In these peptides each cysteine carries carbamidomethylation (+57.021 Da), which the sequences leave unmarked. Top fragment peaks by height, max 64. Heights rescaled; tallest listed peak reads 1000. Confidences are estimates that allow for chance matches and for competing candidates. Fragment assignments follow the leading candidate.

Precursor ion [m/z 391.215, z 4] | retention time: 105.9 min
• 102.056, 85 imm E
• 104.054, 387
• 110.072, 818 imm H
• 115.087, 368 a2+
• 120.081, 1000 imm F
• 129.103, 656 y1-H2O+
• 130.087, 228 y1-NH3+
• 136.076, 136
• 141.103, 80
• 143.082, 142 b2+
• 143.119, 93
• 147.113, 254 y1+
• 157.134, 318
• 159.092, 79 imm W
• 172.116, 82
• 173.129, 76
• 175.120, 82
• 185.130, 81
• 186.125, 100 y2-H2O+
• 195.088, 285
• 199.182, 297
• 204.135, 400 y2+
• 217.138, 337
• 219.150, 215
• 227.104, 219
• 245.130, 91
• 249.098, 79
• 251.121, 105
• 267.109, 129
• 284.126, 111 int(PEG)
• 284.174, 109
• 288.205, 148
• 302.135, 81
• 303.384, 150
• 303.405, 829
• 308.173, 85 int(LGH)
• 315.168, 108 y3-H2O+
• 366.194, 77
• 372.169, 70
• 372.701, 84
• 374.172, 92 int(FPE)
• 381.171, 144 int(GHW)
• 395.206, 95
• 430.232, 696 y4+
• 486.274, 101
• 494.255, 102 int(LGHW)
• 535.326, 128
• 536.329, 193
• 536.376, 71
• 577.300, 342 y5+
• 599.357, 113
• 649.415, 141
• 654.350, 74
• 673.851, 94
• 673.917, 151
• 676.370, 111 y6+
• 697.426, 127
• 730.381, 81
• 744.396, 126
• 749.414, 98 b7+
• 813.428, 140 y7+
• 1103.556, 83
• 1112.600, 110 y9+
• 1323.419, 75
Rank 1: AALGHWIHVFPEGK (prob. 0.99)
Molecular formula: C75H108N20O17 | Calculated mass: 1560.8201 Da | Explained intensity: 50% | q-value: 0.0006 | Measured neutral mass: 1560.831 Da

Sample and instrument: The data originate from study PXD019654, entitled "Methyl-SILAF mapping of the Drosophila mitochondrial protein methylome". Organism(s): Drosophila melanogaster. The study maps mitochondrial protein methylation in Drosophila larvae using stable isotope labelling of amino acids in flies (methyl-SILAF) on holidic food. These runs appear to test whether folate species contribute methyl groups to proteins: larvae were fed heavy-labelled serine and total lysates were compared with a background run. Enzyme used for proteolysis: trypsin. For these spectra the fragmentation method was HCD.